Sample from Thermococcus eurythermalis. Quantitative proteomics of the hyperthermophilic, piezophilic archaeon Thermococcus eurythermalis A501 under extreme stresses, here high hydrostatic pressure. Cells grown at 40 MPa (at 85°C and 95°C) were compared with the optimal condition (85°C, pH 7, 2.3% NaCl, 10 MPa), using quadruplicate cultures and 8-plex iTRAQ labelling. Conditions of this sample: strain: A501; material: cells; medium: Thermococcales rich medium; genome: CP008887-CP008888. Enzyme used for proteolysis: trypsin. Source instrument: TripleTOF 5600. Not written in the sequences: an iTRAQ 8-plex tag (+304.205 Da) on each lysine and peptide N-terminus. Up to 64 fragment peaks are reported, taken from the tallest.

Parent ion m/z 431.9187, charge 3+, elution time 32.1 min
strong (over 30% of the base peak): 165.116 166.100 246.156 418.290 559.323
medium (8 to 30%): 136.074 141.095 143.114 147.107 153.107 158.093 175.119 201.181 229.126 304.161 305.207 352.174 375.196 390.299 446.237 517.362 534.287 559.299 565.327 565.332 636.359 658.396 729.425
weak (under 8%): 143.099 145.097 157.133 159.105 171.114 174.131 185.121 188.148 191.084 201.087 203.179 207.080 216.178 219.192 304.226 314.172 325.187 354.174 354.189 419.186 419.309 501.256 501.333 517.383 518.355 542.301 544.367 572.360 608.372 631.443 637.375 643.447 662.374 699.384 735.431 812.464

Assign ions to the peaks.
175.119 y1, 246.156 y2, 375.196 y3, 446.237 y4, 559.323 y5, 658.396 y6, 729.425 y7, 418.290 b1, 565.332 b2, 636.359 b3, 735.431 b4, 158.093 y1-NH3, 229.126 y2-NH3, 542.301 y5-NH3, 812.464 y8-CH4SO, 501.333 b2-CH4SO, 390.299 a1, 608.372 a3, 171.114 int AV, 201.087 int AE, 314.172 int LAE

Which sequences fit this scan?
IM[+15.9949]AVLAEAR
Confidence: 99%

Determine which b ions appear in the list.
b1, b2, b3 and b4.